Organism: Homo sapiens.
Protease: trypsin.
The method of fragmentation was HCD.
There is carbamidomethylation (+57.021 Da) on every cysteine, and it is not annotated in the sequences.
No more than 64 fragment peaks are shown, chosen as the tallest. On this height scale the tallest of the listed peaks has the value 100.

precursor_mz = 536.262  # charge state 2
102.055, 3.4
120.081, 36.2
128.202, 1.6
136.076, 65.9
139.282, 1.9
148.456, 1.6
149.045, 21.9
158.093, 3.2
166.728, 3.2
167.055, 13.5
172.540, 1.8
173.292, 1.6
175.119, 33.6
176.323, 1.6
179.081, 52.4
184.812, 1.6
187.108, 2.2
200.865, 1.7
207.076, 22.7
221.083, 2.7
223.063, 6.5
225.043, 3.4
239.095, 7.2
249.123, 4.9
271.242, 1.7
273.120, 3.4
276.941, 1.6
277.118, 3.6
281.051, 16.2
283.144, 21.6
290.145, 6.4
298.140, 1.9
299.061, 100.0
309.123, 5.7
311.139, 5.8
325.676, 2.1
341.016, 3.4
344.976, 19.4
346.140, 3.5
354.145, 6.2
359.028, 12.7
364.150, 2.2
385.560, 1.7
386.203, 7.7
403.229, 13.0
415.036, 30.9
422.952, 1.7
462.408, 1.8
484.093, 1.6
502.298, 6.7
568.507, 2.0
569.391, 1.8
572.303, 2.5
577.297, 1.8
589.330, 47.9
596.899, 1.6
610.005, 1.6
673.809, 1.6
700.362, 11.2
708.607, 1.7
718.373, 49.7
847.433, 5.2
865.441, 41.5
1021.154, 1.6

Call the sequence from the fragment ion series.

The 2+ precursor at m/z 536.262 corresponds to a neutral mass of 1070.509 Da.

Stepping through the y ions from the C-terminus, beginning from water plus a proton (19.018):
y1 175.119: +156.101 = R
y2 290.145: +115.026 = D
y3 403.229: +113.084 = L/I
y4 502.298: +99.069 = V
y5 589.330: +87.032 = S
y6 718.373: +129.043 = E
y7 865.441: +147.068 = F
Difference between MH+ and the last y ion: 206.08 = Y with the terminal +43.01

b series read N-terminus first; origin at a proton (1.007):
b1 207.076: +206.069 = Y with the terminal +43.01
b2 354.145: +147.069 = F

Match: (+43.01)-YFESVLDR, calculated mass 1070.503 Da. The ladders do not distinguish L from I.

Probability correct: 99%
Annotation:
mz,ion
136.076,immonium Y
179.081,a1
718.373,y6
589.330,y5
865.441,y7
120.081,immonium F
175.119,y1
207.076,b1
403.229,y3
700.362,y6-H2O
386.203,y3-NH3
502.298,y4
290.145,y2
354.145,b2
847.433,y7-H2O
249.123,int. FE-CO
277.118,int. FE
346.140,int. FES-H2O
273.120,y2-NH3
102.055,immonium E
158.093,y1-NH3
572.303,y5-NH3
187.108,int. SV
364.150,int. FES